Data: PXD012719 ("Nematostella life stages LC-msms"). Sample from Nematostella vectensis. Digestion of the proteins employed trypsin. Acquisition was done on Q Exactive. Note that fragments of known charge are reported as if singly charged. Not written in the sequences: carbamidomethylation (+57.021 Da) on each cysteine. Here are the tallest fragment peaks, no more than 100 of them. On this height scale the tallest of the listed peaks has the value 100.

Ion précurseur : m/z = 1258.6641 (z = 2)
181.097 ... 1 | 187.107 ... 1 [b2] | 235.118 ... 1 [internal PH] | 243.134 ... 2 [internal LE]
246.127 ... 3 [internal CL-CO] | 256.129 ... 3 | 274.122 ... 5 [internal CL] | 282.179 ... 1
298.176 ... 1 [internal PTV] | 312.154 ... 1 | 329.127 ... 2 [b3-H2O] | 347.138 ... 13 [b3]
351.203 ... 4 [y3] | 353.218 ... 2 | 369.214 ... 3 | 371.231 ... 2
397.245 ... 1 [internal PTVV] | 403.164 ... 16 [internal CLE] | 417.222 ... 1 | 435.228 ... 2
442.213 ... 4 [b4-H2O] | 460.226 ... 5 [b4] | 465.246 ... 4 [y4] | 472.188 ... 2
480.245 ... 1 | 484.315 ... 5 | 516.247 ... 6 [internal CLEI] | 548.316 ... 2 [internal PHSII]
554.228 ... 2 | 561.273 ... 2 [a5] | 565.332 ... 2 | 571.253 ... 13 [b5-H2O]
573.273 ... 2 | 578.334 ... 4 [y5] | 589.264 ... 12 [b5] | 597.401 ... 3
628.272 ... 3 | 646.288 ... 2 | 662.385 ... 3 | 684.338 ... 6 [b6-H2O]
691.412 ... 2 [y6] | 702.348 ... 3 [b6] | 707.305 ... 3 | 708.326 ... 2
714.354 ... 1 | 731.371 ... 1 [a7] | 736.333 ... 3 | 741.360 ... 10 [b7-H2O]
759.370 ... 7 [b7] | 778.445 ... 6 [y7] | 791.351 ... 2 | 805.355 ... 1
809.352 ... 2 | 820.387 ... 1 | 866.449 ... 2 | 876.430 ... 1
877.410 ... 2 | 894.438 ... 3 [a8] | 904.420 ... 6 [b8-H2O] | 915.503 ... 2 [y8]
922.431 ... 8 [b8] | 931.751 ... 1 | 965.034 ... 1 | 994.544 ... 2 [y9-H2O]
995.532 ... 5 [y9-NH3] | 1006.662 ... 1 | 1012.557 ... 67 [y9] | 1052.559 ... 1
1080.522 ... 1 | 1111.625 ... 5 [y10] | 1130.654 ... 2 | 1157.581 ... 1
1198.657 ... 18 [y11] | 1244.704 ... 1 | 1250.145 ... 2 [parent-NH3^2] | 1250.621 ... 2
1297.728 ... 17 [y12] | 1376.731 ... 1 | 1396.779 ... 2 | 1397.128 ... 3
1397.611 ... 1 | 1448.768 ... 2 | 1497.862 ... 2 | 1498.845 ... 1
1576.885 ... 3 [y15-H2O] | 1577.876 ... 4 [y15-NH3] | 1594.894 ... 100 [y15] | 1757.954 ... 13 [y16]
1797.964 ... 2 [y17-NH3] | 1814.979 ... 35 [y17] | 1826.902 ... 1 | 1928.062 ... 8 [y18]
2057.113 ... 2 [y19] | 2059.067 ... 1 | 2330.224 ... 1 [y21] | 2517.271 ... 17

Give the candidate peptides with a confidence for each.
SVCLEIGYPTVVSVPHSIINGFK [very strong, 99%]

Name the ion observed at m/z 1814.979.
The signal at m/z 1814.979 corresponds to y17, namely the last 17 residues (GYPTVVSVPHSIINGFK), charge 1+.

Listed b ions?
b2, b3, b4, b5, b6, b7 and b8.